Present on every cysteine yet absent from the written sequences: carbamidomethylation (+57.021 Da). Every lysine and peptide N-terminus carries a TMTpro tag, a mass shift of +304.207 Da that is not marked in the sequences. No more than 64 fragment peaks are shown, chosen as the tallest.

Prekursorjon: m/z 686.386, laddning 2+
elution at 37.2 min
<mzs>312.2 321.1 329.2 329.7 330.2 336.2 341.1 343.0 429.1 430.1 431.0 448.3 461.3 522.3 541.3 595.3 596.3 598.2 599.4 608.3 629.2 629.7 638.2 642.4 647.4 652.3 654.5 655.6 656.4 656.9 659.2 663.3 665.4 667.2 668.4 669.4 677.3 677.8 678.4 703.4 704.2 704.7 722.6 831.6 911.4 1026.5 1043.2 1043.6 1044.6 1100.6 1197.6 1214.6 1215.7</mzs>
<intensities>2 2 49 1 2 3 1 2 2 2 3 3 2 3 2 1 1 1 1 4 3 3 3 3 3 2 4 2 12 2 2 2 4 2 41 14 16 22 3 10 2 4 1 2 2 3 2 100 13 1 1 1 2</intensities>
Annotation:
329.2: y3 +GPR
703.4: b3 +RLE
831.6: b4 +Q
1043.6: b6 +PD
312.2: y3-NH3
652.3: y6-NH3
1026.5: b6-NH3
677.3: p-H2O++
1044.6: b6 M+1
Call: RLEQPDGPR (near certain, 99%)
PTMs: only the fixed ones
Chemical formula: C52[13C]7H99N17[15N]2O18
Cleavages seen: 3 of 8
Protein match: Proteasome subunit beta (prcB, A0ABY3WNF0)
Protein positions: 269-277
Measured neutral mass: 1370.757 Da

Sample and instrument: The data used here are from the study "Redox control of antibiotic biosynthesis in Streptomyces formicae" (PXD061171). Sample species: Streptomyces formicae. Experimental condition: material: whole-cell biomass; medium: SFM agar; time: 5 days growth. Protease: trypsin. Spectra were recorded on Orbitrap Eclipse using CID fragmentation. Expect fragment mass errors of up to 0.5 m/z.